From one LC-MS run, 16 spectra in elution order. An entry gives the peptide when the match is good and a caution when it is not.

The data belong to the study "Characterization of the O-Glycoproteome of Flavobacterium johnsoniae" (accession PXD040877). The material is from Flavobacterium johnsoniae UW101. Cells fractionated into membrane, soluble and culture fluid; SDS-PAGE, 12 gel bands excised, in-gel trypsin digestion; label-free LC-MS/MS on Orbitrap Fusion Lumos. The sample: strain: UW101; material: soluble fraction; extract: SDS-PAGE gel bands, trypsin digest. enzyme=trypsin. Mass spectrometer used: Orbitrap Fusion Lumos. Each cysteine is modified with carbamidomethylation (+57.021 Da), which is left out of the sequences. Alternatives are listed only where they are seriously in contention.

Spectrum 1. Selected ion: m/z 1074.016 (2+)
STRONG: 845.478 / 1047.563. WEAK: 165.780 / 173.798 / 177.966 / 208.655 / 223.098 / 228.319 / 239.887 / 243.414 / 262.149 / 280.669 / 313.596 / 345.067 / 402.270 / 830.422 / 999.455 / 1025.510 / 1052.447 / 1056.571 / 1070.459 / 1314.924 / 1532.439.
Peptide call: not identified

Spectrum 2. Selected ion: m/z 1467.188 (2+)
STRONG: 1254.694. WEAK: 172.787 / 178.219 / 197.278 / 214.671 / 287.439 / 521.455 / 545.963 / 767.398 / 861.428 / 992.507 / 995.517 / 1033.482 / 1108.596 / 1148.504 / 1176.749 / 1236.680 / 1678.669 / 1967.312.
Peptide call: no reliable match

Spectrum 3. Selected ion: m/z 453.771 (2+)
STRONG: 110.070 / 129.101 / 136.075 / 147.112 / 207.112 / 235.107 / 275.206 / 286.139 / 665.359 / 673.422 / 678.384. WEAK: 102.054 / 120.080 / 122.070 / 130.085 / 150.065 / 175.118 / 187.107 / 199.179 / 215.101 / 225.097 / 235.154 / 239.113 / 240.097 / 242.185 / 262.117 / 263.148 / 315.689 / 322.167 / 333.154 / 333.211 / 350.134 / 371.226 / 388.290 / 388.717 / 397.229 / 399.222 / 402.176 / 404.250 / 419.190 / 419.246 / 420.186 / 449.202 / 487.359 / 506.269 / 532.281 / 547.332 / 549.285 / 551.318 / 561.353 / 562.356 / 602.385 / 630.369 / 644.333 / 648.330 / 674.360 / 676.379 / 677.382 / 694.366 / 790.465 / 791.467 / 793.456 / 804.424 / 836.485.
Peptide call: LKNFASVK (prob. 95%)
Formula: C42H71N11O11; Protein match: Beta-lactamase (Fjoh_2105, A5FI36); Organism: Flavobacterium johnsoniae; Stretches of unproven order: S6-V7
Matched peaks: 120.080 immonium F | 129.101 y1-H2O | 130.085 y1-NH3 | 147.112 y1 | 242.185 b2 | 333.211 y3 | 388.717 y7-NH3^2 | 397.229 y7^2 | 404.250 y4 | 551.318 y5 | 644.333 b6-NH3 | 648.330 y6-NH3 | 665.359 y6 | 793.456 y7

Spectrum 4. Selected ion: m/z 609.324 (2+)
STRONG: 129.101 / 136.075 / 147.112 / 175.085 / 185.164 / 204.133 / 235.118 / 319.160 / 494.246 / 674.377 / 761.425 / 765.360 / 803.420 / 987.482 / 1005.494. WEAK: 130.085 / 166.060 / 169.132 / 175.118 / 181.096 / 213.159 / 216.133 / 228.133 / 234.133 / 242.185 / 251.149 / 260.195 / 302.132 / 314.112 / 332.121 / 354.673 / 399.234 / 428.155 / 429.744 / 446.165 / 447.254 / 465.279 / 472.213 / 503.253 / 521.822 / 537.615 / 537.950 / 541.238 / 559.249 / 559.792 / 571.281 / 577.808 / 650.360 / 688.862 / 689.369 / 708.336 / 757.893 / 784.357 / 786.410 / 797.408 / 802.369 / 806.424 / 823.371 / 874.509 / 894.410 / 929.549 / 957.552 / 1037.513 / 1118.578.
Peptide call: no confident match

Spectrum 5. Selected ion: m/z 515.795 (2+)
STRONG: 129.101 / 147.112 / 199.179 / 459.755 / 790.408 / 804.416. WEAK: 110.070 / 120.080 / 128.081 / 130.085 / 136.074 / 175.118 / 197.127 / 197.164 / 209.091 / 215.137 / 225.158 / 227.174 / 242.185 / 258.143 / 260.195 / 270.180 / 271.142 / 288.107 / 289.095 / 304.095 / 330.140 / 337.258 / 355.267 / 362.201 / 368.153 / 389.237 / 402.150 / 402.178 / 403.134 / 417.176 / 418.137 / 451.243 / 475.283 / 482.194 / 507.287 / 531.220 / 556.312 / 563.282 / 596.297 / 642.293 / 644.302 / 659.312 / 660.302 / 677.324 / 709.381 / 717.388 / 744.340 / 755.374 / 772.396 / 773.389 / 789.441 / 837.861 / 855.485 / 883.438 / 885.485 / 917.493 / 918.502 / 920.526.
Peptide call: LLSNQLSQK (prob. 90%)
Formula: C44H79N13O15; Protein match: DUF4349 domain-containing protein (Fjoh_2136, A5FI13); Organism: Flavobacterium johnsoniae; Stretches of unproven order: N4-Q5, S7-Q8
Matched peaks: 129.101 y1-H2O | 130.085 y1-NH3 | 147.112 y1 | 199.179 a2 | 227.174 b2 | 258.143 y2-NH3 | 330.140 internal-SNQ | 362.201 y3 | 475.283 y4 | 507.287 prec-NH3^2 | 556.312 b5 | 717.388 y6 | 804.416 y7 | 917.493 y8
Probably mixed in: LKGELACLK/2 at m/z 516.30, with 242.185 b2 | 260.195 y2 | 772.396 b7 | 790.408 y7 | 885.485 b8 | 918.502 y8

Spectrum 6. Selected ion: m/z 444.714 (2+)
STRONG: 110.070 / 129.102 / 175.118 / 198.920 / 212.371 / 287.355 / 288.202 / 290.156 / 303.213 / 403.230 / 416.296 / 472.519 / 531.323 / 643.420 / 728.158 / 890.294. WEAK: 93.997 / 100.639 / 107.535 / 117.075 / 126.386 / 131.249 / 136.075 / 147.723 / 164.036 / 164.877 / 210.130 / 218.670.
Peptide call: no peptide assigned

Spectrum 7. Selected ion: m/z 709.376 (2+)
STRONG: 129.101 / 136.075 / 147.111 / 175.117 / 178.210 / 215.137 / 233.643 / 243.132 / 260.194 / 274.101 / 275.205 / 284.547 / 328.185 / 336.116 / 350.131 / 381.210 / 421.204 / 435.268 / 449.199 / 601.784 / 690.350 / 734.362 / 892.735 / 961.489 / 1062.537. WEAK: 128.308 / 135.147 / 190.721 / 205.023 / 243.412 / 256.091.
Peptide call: ELLTNINTEDKK (prob. 95%)
Formula: C60H104N16O23; Protein match: N-acetylmuramic acid 6-phosphate etherase (murQ, A5FAF8); Organism: Flavobacterium johnsoniae; Stretches of unproven order: E1-L2, N5-I6, N7-D10
Matched peaks: 129.101 y1-H2O | 147.111 y1 | 215.137 a2 | 243.132 b2 | 275.205 y2 | 734.362 y6 | 961.489 y8 | 1062.537 y9

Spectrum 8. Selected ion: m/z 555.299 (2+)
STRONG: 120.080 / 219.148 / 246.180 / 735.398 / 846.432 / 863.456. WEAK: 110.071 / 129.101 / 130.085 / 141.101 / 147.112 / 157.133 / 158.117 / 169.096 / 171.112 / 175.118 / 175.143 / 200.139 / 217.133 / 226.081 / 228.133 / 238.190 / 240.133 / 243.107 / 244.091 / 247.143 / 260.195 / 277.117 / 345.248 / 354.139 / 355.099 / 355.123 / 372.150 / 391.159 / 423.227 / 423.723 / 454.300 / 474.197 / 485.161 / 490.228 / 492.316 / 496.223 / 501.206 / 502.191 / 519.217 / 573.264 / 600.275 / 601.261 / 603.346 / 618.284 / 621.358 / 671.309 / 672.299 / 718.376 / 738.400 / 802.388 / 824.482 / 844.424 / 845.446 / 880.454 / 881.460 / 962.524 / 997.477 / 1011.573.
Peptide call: no peptide assigned

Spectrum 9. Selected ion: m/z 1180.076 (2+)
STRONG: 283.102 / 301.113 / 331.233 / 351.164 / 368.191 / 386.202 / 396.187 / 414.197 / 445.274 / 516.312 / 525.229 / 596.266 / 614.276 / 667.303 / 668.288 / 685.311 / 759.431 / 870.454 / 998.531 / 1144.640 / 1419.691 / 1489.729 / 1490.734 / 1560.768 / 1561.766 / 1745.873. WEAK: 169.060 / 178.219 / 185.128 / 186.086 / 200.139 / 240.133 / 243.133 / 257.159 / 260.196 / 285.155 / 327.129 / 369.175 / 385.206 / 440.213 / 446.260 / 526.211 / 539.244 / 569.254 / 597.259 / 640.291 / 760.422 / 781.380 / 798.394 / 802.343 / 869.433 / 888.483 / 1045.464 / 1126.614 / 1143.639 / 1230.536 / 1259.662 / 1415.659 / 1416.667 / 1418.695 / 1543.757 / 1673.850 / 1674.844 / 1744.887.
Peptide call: not identified
Some peaks fit a peptide that may have been co-isolated: EGNIEAAIAACDKQQGSVANAIK/2 at m/z 1179.58, with 260.196 y2 | 301.113 b3 | 331.233 y3 | 414.197 b4 | 445.274 y4 | 516.312 y5 | 614.276 b6 | 685.311 b7 | 759.431 y8 | 798.394 b8 | 869.433 b9

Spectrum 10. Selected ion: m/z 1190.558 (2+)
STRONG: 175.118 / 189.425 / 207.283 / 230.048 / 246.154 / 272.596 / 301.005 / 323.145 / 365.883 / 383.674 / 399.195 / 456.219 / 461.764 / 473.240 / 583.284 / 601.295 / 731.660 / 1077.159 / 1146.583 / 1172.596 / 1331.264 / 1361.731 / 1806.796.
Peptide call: no reliable match

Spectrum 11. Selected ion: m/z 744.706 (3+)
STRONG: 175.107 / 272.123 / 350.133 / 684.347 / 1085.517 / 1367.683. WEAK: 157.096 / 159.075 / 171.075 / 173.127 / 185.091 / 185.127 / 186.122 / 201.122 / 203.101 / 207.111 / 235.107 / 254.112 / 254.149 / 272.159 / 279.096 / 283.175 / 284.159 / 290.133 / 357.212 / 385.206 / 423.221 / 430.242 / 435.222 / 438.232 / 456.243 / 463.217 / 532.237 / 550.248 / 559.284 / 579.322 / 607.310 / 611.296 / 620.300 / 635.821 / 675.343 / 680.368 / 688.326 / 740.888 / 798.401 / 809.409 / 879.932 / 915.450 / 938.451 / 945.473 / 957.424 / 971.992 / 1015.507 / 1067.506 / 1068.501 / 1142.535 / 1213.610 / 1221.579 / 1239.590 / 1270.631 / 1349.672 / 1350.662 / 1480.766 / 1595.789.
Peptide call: no reliable match

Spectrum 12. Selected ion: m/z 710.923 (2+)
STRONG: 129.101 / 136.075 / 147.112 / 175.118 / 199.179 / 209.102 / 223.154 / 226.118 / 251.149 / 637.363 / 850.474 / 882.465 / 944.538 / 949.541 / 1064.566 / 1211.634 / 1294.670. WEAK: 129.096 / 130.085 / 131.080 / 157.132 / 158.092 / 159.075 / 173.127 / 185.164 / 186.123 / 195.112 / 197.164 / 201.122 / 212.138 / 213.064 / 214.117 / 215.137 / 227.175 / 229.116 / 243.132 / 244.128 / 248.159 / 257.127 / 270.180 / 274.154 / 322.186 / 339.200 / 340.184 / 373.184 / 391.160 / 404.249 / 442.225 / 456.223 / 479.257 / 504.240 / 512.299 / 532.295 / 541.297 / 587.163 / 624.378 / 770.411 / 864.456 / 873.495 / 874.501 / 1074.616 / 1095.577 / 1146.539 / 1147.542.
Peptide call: LLLHAIENLGVTK (prob. 90%)
Formula: C65H113N17O18; Protein match: GCN5-related N-acetyltransferase (Fjoh_4609, A5FB15); Organism: Flavobacterium johnsoniae; Stretches of unproven order: I6-L9
Matched peaks: 129.101 y1-H2O | 130.085 y1-NH3 | 147.112 y1 | 199.179 a2 | 227.175 b2 | 248.159 y2 | 404.249 y4 | 532.295 y10-H2O^2 | 541.297 y10^2 | 873.495 y8 | 874.501 y8 M+1 | 944.538 y9 | 1064.566 y10-NH3 | 1074.616 b10
Probably mixed in: IDVNVEEPALAPR/2 at m/z 711.88, with 175.118 y1 | 229.116 b2 | 442.225 b4 | 624.378 y6 | 882.465 y8 | 1095.577 y10

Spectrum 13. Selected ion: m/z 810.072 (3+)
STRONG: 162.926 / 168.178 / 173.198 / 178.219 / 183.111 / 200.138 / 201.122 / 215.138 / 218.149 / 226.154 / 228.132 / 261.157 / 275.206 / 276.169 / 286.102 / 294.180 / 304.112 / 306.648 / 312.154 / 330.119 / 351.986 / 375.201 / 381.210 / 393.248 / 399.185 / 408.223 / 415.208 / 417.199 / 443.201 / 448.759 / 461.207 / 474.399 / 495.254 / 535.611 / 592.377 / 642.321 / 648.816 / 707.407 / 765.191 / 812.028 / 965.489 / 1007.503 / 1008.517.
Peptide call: none found

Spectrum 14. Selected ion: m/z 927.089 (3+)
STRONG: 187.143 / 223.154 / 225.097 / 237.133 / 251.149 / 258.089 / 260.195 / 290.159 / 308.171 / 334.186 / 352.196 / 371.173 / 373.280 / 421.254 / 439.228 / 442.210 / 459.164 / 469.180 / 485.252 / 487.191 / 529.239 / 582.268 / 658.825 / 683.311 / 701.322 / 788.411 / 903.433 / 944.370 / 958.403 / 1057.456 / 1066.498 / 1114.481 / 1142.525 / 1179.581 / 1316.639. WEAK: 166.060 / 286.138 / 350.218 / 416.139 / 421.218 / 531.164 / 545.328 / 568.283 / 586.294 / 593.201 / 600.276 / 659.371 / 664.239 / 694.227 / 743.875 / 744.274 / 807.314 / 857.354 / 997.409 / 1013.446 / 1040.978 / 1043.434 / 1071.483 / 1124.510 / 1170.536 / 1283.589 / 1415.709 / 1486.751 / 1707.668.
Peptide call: unknown

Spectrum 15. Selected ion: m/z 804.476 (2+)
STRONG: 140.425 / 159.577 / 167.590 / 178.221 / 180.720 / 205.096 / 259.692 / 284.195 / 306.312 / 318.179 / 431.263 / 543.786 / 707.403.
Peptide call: not identified

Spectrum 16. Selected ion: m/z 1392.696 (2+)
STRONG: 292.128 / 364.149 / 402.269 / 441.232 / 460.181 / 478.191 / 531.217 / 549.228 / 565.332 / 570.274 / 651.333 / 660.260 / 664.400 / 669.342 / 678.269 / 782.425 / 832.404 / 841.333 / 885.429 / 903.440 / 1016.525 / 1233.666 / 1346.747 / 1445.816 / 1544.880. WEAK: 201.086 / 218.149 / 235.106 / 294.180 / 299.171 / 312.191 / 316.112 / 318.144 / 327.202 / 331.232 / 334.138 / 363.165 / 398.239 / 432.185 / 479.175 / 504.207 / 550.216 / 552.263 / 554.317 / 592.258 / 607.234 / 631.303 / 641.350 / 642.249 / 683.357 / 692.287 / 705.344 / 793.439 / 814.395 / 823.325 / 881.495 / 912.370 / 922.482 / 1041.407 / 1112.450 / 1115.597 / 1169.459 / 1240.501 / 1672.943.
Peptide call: not identified